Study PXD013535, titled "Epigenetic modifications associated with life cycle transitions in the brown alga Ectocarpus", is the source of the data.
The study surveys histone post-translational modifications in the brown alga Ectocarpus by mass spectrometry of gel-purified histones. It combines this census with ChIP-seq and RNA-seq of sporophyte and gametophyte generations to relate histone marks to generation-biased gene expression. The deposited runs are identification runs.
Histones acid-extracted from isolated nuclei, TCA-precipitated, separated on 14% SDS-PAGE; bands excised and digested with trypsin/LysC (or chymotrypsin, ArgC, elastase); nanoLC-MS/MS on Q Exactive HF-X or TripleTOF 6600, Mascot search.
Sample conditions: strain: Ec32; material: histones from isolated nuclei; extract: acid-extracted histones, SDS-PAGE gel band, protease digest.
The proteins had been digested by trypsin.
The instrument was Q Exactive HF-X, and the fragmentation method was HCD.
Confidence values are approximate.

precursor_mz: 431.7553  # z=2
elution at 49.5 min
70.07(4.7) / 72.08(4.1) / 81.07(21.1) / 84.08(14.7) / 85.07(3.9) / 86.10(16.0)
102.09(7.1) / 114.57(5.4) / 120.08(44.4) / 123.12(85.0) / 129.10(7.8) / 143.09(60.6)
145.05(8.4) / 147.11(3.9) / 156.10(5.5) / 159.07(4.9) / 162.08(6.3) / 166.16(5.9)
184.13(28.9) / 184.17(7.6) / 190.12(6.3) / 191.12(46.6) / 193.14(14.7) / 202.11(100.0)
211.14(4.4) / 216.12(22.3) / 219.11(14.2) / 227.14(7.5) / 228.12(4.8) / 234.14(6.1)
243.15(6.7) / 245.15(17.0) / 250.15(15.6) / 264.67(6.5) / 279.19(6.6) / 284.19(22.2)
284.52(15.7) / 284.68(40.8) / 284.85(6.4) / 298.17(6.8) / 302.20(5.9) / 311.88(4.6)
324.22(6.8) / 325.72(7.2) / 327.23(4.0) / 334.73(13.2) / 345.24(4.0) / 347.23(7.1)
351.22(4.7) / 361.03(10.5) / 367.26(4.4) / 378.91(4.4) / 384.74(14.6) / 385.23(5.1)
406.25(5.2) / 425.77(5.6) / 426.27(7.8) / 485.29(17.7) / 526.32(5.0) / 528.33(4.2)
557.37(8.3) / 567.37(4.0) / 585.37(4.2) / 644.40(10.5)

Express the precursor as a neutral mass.
From (m/z − 1.00728) × 2 we get 861.496 Da.

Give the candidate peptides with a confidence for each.
AFSPLLSK
Assignment confidence: almost certain

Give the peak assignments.
y1 = 147.11 | y2 = 234.14 | y3 = 347.23 | y5 = 557.37 | y5^2 = 279.19 | y6 = 644.40 | b2 = 219.11 | y1-H2O = 129.10 | a2 = 191.12 | immonium P = 70.07 | immonium K-NH3 = 84.08 | immonium L/I = 86.10 | immonium F = 120.08

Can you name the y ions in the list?
y1, y2, y3, y5 and y6.

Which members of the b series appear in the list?
b2.